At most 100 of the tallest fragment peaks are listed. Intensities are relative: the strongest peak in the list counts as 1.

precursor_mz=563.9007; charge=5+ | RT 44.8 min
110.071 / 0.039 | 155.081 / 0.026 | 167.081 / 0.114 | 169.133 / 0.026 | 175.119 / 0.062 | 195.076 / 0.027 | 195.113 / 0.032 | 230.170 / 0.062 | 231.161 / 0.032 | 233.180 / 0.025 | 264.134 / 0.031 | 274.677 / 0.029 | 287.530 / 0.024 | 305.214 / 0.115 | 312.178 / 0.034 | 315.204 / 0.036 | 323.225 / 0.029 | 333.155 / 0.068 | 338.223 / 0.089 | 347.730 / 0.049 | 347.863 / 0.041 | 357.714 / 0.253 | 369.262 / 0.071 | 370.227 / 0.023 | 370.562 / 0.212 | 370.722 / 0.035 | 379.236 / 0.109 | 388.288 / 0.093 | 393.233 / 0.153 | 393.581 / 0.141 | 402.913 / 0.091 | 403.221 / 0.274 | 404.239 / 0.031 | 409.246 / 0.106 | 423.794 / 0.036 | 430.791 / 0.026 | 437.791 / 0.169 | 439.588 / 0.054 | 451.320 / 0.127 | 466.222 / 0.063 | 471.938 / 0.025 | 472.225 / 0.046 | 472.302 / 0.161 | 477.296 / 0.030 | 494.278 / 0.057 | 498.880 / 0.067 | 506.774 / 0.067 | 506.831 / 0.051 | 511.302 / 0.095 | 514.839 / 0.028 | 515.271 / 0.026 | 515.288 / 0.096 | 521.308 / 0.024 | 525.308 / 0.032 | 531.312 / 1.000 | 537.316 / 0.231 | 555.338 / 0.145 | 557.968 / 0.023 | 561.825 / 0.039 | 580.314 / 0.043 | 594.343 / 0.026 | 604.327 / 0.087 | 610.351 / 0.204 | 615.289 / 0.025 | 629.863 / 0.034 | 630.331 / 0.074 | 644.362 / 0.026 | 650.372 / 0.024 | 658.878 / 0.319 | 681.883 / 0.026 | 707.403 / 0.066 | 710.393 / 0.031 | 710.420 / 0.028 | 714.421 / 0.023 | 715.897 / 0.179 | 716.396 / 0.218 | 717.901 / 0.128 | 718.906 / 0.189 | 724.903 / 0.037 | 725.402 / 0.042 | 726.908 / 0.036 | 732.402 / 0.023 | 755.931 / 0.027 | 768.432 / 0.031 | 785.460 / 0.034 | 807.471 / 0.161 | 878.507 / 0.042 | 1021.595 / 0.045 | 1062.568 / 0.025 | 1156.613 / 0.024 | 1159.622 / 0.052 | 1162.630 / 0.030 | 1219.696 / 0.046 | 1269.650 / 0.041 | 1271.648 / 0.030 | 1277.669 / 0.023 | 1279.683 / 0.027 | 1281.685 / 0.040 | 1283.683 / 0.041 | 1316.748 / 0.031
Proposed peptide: (+304.21)-K(+304.21)HS(+79.97)PS(+79.97)PPPPTPTESRK(+304.21) - secure, 99%
PTMs: a TMTpro tag on the N-terminus, a TMTpro tag on K1, phosphorylation on S3, phosphorylation on S5 and a TMTpro tag on K16 | Molecular formula: C100[13C]21H200N26[15N]6O39P2 | Calculated mass: 2814.4652 Da | Intensity explained: 23% | Cleavages seen: 11 of 15 | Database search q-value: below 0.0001 | Source protein: SWI/SNF complex subunit SMARCC1 (SMARCC1, Q92922) | Organism: Homo sapiens | Order not shown by the fragments: P4-S5, P11-E13, S14-R15
Peak annotations: imm(H) 110.071; tag ion 305.214; y3^2+ 347.730; b3^3+ 347.863; b1^2+ 369.262; b2^2+ 437.791; y9^3+ 439.588; y1 451.320; y10^3+ 471.938; b3-H3PO4^2+ 472.302; y6^2+ 511.302; y7^2+ 561.825; b5-H3PO4^2+ 604.327; y8^2+ 610.351; y9^2+ 658.878; y10^2+ 707.403; y11^2+ 755.931; y6 1021.595; y8 1219.696; y9 1316.748

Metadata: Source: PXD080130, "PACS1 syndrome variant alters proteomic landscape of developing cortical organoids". The sample derives from Homo sapiens. Experimental condition: material: cortical organoids. Peptides were produced with trypsin as the protease. Peptides were fragmented with HCD and the spectra were recorded on Orbitrap Fusion Lumos.